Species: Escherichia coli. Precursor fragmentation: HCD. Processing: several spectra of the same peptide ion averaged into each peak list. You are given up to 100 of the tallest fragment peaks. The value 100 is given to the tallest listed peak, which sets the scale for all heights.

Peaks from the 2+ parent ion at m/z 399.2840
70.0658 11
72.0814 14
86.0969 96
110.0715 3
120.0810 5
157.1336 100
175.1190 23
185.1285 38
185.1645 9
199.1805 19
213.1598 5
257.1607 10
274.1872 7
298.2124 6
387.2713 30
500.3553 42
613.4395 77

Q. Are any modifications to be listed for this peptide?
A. No, none to report.

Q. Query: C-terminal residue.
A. Arginine [R].

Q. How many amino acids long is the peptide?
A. It contains 7 residues.

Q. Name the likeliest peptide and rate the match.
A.
* AILLIVR, confident, 99%

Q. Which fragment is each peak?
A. immonium V (72.0814), immonium L/I (86.0969), a(2) (157.1336), y(1) (175.1190), b(2) (185.1285), internal IV-28 (185.1645), internal IV (213.1598), y(2)-17 (257.1607), y(2) (274.1872), b(3) (298.2124), y(3) (387.2713), y(4) (500.3553), y(5) (613.4395)